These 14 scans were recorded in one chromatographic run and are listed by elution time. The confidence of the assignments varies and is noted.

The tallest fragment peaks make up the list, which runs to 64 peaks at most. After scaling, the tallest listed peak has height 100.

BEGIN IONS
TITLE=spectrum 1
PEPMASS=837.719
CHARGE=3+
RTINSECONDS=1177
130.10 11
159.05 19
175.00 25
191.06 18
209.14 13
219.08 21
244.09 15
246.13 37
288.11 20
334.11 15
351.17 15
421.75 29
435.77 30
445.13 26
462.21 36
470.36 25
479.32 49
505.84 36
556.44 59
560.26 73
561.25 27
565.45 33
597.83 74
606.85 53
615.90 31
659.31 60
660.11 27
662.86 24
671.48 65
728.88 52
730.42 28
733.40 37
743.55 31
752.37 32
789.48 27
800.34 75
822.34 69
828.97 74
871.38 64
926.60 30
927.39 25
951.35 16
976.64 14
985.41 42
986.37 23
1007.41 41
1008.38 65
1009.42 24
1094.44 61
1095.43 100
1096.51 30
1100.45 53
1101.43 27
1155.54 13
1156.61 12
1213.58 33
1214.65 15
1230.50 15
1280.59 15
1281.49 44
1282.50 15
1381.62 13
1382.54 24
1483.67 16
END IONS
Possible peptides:
1. NNYRNAHSATTWSGQ(+0.98)YVGGAEAR | moderate
2. NNYRNAHSATTWSGQYVGGAEAR with an M+1 precursor | very weak
The 1 Da shift has two readings: isotope or deamidation.
Matched peaks (top candidate): 175.00 [y1]; 246.13 [y2]; 560.26 [y6]; 659.31 [y7]; 822.34 [y8]; 951.35 [y9]; 1008.38 [y10]; 1095.43 [y11]; 1281.49 [y12]; 1382.54 [y13]; 1483.67 [y14]; 435.77 [b7²⁺]; 479.32 [b8²⁺]; 565.45 [b10²⁺]; 1230.50 [b11]; 615.90 [b11²⁺]; 752.37 [b13²⁺]; 976.64 [b17²⁺]; 606.85 [b11-H2O²⁺]; 733.40 [b6 or y14-H2O²⁺]; 159.05 [immonium W]; 561.25 [y6+i]; 660.11 [y7+i]; 1009.42 [y10+i]; 1096.51 [y11+i]; 1282.50 [y12+i]

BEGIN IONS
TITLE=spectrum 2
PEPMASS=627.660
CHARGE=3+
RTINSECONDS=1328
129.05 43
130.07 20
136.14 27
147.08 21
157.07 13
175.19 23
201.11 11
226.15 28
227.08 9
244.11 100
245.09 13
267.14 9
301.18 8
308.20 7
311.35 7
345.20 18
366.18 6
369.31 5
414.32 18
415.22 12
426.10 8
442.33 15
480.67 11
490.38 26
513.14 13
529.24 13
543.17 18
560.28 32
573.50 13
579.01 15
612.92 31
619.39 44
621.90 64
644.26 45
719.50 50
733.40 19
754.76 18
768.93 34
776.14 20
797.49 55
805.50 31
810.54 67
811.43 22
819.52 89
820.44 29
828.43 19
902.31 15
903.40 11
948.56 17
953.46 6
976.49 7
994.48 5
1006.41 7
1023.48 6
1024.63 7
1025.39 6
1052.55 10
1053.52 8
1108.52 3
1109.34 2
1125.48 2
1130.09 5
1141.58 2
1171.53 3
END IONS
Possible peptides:
1. RMQLN(+0.98)EELRHEVTPK | very strong
Matched peaks: 147.08 [y1]; 244.11 [y2]; 345.20 [y3]; 490.38 [y8²⁺]; 1108.52 [y9]; 619.39 [y10²⁺]; 733.40 [y12²⁺]; 797.49 [y13²⁺]; 529.24 [b4]; 644.26 [b5]; 902.31 [b7]; 1171.53 [b9]; 719.50 [b11²⁺]; 768.93 [b12²⁺]; 513.14 [b12³⁺]; 819.52 [b13²⁺]; 579.01 [b14³⁺]; 226.15 [y2-H2O]; 810.54 [b13-H2O²⁺]; 129.05 [a1 or y1-H2O]; 621.90 [prec-H2O³⁺]; 903.40 [b7+i]; 1109.34 [y9+i]

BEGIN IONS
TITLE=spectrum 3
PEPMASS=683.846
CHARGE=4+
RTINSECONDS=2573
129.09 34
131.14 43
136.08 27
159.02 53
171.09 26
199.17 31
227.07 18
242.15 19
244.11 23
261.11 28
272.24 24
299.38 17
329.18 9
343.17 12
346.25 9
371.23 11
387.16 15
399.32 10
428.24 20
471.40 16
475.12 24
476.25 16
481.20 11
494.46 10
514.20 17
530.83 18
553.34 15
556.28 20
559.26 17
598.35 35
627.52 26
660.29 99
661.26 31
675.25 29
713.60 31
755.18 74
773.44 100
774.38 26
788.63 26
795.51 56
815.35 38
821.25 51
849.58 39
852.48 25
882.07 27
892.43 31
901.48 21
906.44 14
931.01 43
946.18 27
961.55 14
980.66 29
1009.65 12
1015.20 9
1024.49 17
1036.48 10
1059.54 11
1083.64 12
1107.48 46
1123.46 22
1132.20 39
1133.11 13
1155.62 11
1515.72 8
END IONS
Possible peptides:
1. SALPTPHEIRN(+0.98)HLDDYVIGQEQAK | weak
2. SALPTPHEIR(+0.98)NHLDDYVIGQEQAK | very weak
Localization is not certain.
Matched peaks (top candidate): 346.25 [y3]; 475.12 [y4]; 660.29 [y6]; 773.44 [y7]; 387.16 [y7²⁺]; 1515.72 [y13]; 1015.20 [y17²⁺]; 1083.64 [y18²⁺]; 1132.20 [y19²⁺]; 755.18 [y19³⁺]; 821.25 [y21³⁺]; 159.02 [b2]; 272.24 [b3]; 849.58 [b15²⁺]; 931.01 [b16²⁺]; 980.66 [b17²⁺]; 129.09 [y1-H2O]; 329.18 [y3-NH3]; 131.14 [a2]; 244.11 [a3]; 136.08 [immonium Y]; 661.26 [y6+i]; 774.38 [y7+i]

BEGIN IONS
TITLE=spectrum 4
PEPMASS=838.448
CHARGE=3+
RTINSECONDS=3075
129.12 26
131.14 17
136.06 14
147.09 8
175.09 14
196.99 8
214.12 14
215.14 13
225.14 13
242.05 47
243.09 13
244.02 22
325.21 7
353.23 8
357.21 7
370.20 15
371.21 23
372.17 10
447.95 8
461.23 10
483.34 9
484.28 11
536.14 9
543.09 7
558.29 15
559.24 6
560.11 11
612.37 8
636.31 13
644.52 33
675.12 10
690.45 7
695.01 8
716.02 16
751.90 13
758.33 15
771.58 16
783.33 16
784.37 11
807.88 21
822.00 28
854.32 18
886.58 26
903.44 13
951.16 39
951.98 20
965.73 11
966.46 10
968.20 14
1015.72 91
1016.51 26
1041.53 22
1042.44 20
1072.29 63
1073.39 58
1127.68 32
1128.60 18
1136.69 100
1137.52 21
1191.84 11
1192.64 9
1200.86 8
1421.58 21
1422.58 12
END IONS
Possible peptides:
1. LQQ(+0.98)IEEETGLTIEQVKDINRR | weak
2. LQQIEEETGLTIEQVKDINRR with an M+1 precursor | weak
3. LQQIEEETGLTIEQ(+0.98)VKDINRR | very weak
Matched peaks (top candidate): 175.09 [y1]; 558.29 [y4]; 636.31 [y10²⁺]; 771.58 [y13²⁺]; 822.00 [y14²⁺]; 886.58 [y15²⁺]; 951.16 [y16²⁺]; 1015.72 [y17²⁺]; 1072.29 [y18²⁺]; 1136.69 [y19²⁺]; 758.33 [y19³⁺]; 1200.86 [y20²⁺]; 242.05 [b2]; 371.21 [b3]; 484.28 [b4]; 807.88 [b14²⁺]; 1127.68 [y19-H2O²⁺]; 1191.84 [y20-H2O²⁺]; 225.14 [b2-NH3]; 353.23 [b3-H2O]; 854.32 [b7-NH3]; 214.12 [a2]; 559.24 [y4+i]

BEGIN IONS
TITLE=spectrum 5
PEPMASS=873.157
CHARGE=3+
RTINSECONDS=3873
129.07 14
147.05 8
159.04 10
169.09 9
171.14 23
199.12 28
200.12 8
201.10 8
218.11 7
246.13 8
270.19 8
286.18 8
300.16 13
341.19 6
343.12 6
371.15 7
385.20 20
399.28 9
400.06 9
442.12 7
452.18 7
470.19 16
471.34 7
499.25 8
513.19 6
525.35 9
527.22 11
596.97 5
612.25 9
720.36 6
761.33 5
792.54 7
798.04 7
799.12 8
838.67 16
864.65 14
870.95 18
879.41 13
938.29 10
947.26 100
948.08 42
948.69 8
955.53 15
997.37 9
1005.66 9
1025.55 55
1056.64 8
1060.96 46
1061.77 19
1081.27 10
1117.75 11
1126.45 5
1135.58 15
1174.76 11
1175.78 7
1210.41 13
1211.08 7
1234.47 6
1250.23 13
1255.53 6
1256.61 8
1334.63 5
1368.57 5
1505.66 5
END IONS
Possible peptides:
1. VVADIAGVPAQIN(+0.98)IAEVRKPELDAK | very weak
2. VVADIAGVPAQ(+0.98)INIAEVRKPELDAK | very weak
Localization is not certain.
Matched peaks (top candidate): 147.05 [y1]; 218.11 [y2]; 1255.53 [y11]; 799.12 [y14²⁺]; 947.26 [y17²⁺]; 1025.55 [y19²⁺]; 1060.96 [y20²⁺]; 1174.76 [y22²⁺]; 1210.41 [y23²⁺]; 199.12 [b2]; 270.19 [b3]; 385.20 [b4]; 129.07 [y1-H2O]; 171.14 [a2]

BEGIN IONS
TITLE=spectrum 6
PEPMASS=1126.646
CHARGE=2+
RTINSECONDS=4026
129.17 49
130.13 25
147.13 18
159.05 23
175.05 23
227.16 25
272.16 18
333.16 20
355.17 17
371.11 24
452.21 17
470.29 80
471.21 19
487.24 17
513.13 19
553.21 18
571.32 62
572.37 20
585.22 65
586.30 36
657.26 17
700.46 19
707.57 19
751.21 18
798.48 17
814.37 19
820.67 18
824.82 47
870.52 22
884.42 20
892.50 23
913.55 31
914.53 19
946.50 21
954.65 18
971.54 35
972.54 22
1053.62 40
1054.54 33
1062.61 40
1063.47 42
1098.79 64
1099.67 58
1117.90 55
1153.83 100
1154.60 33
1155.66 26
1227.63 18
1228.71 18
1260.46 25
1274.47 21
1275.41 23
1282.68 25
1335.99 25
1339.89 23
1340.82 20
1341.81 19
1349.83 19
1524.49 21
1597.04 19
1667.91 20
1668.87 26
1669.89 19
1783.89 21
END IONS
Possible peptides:
1. KLLDN(+0.98)AAADLAAISGQKPLITK | very strong
Matched peaks: 147.13 [y1]; 571.32 [y5]; 884.42 [y8]; 971.54 [y9]; 1155.66 [y11]; 1339.89 [y13]; 1597.04 [y16]; 1667.91 [y17]; 1062.61 [y21²⁺]; 355.17 [b3]; 470.29 [b4]; 585.22 [b5]; 798.48 [b8]; 913.55 [b9]; 946.50 [b19²⁺]; 129.17 [y1-H2O]; 452.21 [b4-H2O]; 1053.62 [b21²⁺ or y21-H2O²⁺]; 1117.90 [prec-H2O²⁺]; 471.21 [b4+i]; 572.37 [y5+i]; 914.53 [b9+i]; 972.54 [y9+i]; 1340.82 [y13+i]; 1668.87 [y17+i]

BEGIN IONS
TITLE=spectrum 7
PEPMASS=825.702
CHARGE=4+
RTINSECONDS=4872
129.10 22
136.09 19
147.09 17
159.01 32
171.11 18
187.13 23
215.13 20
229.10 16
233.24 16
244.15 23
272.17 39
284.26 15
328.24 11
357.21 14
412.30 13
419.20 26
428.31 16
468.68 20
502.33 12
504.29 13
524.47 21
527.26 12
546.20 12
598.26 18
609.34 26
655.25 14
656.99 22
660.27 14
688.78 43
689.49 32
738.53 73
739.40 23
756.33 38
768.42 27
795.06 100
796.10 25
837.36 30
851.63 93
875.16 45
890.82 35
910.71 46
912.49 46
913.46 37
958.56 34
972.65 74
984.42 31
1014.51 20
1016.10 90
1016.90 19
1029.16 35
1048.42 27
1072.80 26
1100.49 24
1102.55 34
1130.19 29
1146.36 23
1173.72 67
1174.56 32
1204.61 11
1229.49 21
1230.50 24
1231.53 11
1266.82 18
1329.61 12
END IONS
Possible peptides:
1. VALQDAGLSVSDIN(+0.98)DVILVGGQTRMPM(+15.99)VQKK | strong
Matched peaks: 147.09 [y1]; 502.33 [y4]; 660.27 [y11²⁺]; 688.78 [y12²⁺]; 738.53 [y13²⁺]; 795.06 [y14²⁺]; 851.63 [y15²⁺]; 958.56 [y17²⁺]; 1016.10 [y18²⁺]; 1072.80 [y19²⁺]; 1130.19 [y20²⁺]; 1173.72 [y21²⁺]; 1266.82 [y23²⁺]; 171.11 [b2]; 284.26 [b3]; 412.30 [b4]; 527.26 [b5]; 598.26 [b6]; 655.25 [b7]; 768.42 [b8]; 129.10 [y1-H2O]; 837.36 [b9-H2O]

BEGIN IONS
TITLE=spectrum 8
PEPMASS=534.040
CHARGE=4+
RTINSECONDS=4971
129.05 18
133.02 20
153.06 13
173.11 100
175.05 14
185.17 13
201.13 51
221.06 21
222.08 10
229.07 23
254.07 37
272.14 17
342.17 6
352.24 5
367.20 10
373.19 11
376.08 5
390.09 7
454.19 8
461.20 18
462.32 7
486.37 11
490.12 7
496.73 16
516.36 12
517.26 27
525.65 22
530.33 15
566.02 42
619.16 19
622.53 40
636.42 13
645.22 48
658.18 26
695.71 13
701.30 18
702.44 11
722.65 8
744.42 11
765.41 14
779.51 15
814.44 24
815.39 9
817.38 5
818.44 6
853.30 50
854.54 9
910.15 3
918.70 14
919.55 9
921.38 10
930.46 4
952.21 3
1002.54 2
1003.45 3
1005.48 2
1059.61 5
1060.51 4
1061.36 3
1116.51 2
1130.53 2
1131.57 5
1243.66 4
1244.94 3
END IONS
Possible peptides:
1. TVPMFNEALAELN(+0.98)KIASRK | strong
Matched peaks: 390.09 [y3]; 461.20 [y4]; 817.38 [y7]; 930.46 [y8]; 1059.61 [y9]; 530.33 [y9²⁺]; 1130.53 [y10]; 566.02 [y10²⁺]; 1243.66 [y11]; 622.53 [y11²⁺]; 658.18 [y12²⁺]; 722.65 [y13²⁺]; 779.51 [y14²⁺]; 853.30 [y15²⁺]; 918.70 [y16²⁺]; 645.22 [y17³⁺]; 201.13 [b2]; 1003.45 [b9]; 129.05 [y1-H2O]; 373.19 [y3-NH3]; 173.11 [a2]; 462.32 [y4+i]; 1060.51 [y9+i]

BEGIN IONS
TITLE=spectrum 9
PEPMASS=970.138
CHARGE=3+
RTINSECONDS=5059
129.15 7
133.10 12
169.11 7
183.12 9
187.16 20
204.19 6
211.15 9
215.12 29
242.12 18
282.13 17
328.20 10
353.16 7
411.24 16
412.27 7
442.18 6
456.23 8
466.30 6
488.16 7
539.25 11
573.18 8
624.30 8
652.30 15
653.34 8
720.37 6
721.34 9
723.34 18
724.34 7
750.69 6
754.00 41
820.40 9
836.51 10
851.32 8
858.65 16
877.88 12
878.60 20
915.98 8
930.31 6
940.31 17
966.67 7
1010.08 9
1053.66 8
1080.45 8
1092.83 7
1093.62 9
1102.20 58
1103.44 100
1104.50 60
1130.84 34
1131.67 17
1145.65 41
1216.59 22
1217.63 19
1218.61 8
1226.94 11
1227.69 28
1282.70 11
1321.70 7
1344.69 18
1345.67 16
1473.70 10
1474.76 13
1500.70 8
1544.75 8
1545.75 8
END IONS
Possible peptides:
1. TLLQYSPSSTN(+0.98)SQPWHFIVASTEEGK | moderate
2. TLLQYSPSSTNSQ(+0.98)PWHFIVASTEEGK | very weak
Localization is not certain.
Matched peaks (top candidate): 204.19 [y2]; 282.13 [y5²⁺]; 721.34 [y7]; 820.40 [y8]; 1080.45 [y10]; 1500.70 [y13]; 750.69 [y13²⁺]; 858.65 [y15²⁺]; 915.98 [y16²⁺]; 966.67 [y17²⁺]; 1010.08 [y18²⁺]; 1053.66 [y19²⁺]; 1102.20 [y20²⁺]; 1145.65 [y21²⁺]; 1226.94 [y22²⁺]; 215.12 [b2]; 328.20 [b3]; 456.23 [b4]; 129.15 [y1-H2O]; 187.16 [a2 or y2-NH3]

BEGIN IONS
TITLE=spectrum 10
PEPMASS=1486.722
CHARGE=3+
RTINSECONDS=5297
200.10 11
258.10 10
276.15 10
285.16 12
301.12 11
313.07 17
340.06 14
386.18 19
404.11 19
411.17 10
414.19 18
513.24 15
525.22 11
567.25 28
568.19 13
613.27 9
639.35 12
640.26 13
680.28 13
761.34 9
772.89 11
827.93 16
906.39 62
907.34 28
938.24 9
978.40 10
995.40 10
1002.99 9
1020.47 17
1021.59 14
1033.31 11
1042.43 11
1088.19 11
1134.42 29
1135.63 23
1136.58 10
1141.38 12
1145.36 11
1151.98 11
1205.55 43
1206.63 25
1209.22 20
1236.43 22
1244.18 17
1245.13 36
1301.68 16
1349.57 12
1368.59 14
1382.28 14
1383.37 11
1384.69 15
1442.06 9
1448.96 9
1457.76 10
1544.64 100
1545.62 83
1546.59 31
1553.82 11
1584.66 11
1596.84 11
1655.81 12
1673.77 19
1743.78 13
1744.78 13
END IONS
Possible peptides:
1. VGQIDGEAWHQFSQ(+0.98)QYNAQTQALLAQPEIANNPELYQEK | very weak
2. VGQIDGEAWHQFSQQYN(+0.98)AQTQALLAQPEIANNPELYQEK | very weak
3. VGQIDGEAWHQFSQQYNAQTQALLAQPEIANNPELYQEK with an M+1 precursor | very weak
4. VGQIDGEAWHQFSQQ(+0.98)YNAQTQALLAQPEIANNPELYQEK | very weak
Matched peaks (top candidate): 276.15 [y2]; 404.11 [y3]; 567.25 [y4]; 680.28 [y5]; 906.39 [y7]; 1020.47 [y8]; 1134.42 [y9]; 1205.55 [y10]; 1544.64 [y13]; 772.89 [y13²⁺]; 1743.78 [y15]; 285.16 [b3]; 513.24 [b5]; 1368.59 [b12]; 1584.66 [b14]; 995.40 [b17²⁺]; 1145.36 [b20²⁺]; 1245.13 [b22²⁺]; 1301.68 [b23²⁺]; 1457.76 [b26²⁺]; 258.10 [y2-H2O]; 386.18 [y3-H2O]; 1655.81 [y14-NH3]; 1384.69 [b25-H2O²⁺]; 1349.57 [b24-NH3²⁺ or b24-H2O²⁺]; 568.19 [y4+i]; 907.34 [y7+i]; 1206.63 [y10+i]; 1545.62 [y13+i]; 1744.78 [y15+i]

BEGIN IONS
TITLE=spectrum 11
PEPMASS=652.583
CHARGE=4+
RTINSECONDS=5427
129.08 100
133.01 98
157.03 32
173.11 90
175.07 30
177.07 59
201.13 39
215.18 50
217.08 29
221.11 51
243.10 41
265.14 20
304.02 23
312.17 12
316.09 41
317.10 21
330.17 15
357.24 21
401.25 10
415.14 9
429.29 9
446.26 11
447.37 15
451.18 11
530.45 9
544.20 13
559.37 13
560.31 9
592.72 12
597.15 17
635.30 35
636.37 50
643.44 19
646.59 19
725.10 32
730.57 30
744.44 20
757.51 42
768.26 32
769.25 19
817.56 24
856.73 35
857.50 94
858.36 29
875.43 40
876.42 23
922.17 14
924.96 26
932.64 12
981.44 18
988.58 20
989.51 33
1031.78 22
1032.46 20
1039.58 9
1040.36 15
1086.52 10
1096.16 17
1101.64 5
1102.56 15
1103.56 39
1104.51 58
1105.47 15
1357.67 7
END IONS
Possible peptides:
1. GVMLQTLDSLWKEHLAAM(+15.99)DYLR with an M+1 precursor | strong
Matched peaks: 175.07 [y1]; 451.18 [y3]; 357.24 [y5²⁺]; 875.43 [y14²⁺]; 932.64 [y15²⁺]; 1039.58 [y17²⁺]; 1103.56 [y18²⁺]; 817.56 [y20³⁺]; 157.03 [b2]; 401.25 [b4]; 1040.36 [b10-H2O]; 129.08 [a2]

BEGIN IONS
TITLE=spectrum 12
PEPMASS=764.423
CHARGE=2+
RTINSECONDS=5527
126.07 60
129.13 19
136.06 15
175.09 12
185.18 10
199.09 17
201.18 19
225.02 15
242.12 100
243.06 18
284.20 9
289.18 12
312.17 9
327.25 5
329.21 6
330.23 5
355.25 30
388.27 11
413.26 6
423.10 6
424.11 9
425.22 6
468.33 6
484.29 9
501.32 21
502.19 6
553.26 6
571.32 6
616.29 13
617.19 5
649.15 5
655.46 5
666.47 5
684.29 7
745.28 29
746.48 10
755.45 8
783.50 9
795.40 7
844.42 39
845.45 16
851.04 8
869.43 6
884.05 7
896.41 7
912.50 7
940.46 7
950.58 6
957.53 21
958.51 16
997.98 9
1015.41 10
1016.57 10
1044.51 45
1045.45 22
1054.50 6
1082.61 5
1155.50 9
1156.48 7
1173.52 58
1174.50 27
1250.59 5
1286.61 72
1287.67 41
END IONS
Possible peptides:
1. AK(+42.01)LESLVEDLVNR | moderate
2. (+42.01)-AKLESLVEDLVNR | very weak
Localization is not certain.
Matched peaks (top candidate): 175.09 [y1]; 289.18 [y2]; 388.27 [y3]; 501.32 [y4]; 616.29 [y5]; 745.28 [y6]; 844.42 [y7]; 957.53 [y8]; 1044.51 [y9]; 1173.52 [y10]; 1286.61 [y11]; 242.12 [b2]; 355.25 [b3]; 484.29 [b4]; 571.32 [b5]; 684.29 [b6]; 783.50 [b7]; 912.50 [b8]; 940.46 [y8-NH3]; 1155.50 [y10-H2O]; 225.02 [b2-NH3]; 553.26 [b5-H2O]; 666.47 [b6-H2O]; 327.25 [a3]; 502.19 [y4+i]; 617.19 [y5+i]; 845.45 [y7+i]; 958.51 [y8+i]; 1045.45 [y9+i]; 1174.50 [y10+i]; 1287.67 [y11+i]

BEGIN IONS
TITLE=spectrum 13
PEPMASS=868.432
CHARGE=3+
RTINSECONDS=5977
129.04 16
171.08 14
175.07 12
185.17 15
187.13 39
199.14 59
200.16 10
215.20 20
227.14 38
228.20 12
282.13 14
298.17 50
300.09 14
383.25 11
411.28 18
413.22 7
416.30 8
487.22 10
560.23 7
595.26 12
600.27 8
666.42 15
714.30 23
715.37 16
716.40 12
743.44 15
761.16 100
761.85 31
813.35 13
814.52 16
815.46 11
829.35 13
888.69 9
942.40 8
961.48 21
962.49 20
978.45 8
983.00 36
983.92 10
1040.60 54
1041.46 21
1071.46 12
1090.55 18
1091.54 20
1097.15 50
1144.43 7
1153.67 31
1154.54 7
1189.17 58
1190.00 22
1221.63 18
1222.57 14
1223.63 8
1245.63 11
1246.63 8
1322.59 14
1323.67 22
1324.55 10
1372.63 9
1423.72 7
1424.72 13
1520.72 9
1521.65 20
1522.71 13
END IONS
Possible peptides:
1. ILALIDGMVD(-18.01)HASDDELFASGYLR | weak
2. ILALIDGMVDHASD(-18.01)DELFASGYLR | very weak
3. ILALIDGMVDHASDD(-18.01)ELFASGYLR | very weak
4. ILALIDGMVDHAS(-18.01)DDELFASGYLR | very weak
Localization is not certain.
Matched peaks (top candidate): 175.07 [y1]; 595.26 [y5]; 666.42 [y6]; 813.35 [y7]; 1372.63 [y12]; 560.23 [y15³⁺]; 888.69 [y16²⁺]; 983.00 [y18²⁺]; 1040.60 [y19²⁺]; 1097.15 [y20²⁺]; 1153.67 [y21²⁺]; 1189.17 [y22²⁺]; 1245.63 [y23²⁺]; 227.14 [b2]; 298.17 [b3]; 411.28 [b4]; 1144.43 [y21-H2O²⁺]; 199.14 [a2]; 383.25 [a4]

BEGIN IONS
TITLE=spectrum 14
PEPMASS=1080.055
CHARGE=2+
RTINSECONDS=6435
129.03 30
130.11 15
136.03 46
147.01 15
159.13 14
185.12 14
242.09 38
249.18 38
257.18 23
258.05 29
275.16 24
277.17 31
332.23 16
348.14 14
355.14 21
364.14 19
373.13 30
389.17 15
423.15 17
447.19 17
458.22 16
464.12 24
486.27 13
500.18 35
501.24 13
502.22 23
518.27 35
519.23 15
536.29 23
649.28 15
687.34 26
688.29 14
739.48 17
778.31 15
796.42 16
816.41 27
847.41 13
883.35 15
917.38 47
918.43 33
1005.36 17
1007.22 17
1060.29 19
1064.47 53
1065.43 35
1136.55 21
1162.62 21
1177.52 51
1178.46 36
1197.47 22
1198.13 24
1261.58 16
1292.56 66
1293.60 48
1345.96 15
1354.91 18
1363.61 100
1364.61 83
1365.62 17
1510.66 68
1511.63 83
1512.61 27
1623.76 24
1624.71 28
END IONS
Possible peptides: none found

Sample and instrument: Cleaved with trypsin. The fragmentation method was HCD, and the measurements were made on Orbitrap Fusion. Fragment tolerance: 0.5 m/z.